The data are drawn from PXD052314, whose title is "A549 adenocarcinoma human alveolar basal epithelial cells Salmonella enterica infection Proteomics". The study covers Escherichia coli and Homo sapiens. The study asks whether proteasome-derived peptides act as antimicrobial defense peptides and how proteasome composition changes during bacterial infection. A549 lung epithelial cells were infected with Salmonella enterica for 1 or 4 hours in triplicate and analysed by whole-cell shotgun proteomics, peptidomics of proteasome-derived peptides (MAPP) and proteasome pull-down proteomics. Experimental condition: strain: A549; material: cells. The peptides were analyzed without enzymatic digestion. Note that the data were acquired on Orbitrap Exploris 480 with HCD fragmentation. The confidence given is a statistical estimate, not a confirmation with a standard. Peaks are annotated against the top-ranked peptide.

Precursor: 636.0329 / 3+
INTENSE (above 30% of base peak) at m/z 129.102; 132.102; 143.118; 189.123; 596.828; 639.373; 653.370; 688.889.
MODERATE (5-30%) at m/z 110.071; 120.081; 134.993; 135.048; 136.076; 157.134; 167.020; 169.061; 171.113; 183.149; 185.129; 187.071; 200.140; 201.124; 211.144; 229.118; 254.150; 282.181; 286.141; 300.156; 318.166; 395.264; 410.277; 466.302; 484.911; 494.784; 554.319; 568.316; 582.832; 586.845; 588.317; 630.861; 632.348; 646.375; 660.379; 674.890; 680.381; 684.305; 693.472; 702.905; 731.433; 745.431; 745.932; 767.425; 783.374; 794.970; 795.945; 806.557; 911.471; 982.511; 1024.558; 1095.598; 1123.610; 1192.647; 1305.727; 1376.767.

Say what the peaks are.
132.102	y1
189.123	y2
318.166	y3
185.129	b2
282.181	b3
395.264	b4
466.302	b5
693.472	b7
806.557	b8
586.845	b11 2+
660.379	b12 2+
1376.767	b13
688.889	b13 2+
745.431	b14 2+
794.970	b15 2+
171.113	y2-H2O
300.156	y3-H2O
680.381	b13-NH3 2+
157.134	a2
286.141	internal VEG
410.277	internal PLAK
110.071	Imm-H
120.081	Imm-F
745.932	b14 2+ M+1

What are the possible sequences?
LAPLAKVIHDNFGIVEGL (99%)

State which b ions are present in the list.
b2, b3, b4, b5, b7, b8, b11, b12, b13, b14 and b15.

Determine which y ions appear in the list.
y1, y2 and y3.

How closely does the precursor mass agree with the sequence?
The theoretical m/z is 636.0314, which gives an error of +2.4 ppm.